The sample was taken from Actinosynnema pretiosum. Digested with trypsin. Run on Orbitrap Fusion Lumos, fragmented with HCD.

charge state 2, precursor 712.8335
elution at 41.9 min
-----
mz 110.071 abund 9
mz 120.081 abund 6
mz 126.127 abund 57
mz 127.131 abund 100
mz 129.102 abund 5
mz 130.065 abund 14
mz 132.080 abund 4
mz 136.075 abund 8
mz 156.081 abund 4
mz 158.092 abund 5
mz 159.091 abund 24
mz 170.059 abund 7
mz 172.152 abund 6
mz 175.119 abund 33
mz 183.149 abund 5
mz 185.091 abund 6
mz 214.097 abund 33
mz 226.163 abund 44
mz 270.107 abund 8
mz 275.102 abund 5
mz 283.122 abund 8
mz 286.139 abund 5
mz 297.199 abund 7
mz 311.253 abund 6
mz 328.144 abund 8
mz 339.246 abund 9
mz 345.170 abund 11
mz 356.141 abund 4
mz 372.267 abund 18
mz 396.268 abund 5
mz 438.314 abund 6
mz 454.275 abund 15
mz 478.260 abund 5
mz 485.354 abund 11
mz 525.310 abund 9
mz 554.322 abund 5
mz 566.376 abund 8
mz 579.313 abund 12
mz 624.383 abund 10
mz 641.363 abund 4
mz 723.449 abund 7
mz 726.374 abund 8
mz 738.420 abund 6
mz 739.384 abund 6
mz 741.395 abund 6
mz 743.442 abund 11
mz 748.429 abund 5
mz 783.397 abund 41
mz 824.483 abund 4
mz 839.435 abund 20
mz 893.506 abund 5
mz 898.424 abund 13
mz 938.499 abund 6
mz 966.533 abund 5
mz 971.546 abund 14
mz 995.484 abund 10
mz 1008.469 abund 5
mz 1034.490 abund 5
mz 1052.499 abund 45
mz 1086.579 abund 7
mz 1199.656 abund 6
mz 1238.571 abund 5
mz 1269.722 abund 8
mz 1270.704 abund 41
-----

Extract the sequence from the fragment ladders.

The neutral mass of the precursor (m/z 712.8335, 2+) is 1423.652 Da.

y ladder from the C-terminus, baseline water + proton = 19.018:
y1 175.119: +156.101 = R
y 478.260: +303.141 = possibly M(+15.99) + R
y 579.313: +101.053 = T
y 726.374: +147.061 = F
y 783.397: +57.023 = G
y 898.424: +115.027 = D
y 995.484: +97.060 = P
y 1052.499: +57.015 = G
y 1238.571: +186.072 = W
Final y -> MH+: 186.09 = W

Reading, N- to C-terminus: WWGPDGFT<gap 303.141>R (unresolved stretches are given as masses).

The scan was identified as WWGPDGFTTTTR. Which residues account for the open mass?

303.141 = TTT (calculated 303.143)
Its calculated mass is 1423.652 Da, and the precursor gives 1423.652.

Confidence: 0.99
Marked peaks:
mz,ion
175.119,y1
478.260,y4
579.313,y5
726.374,y6
783.397,y7
898.424,y8
995.484,y9
1052.499,y10
1238.571,y11
158.092,y1-NH3
1034.490,y10-H2O
345.170,a2
270.107,internal GPD
120.081,F immonium
159.091,W immonium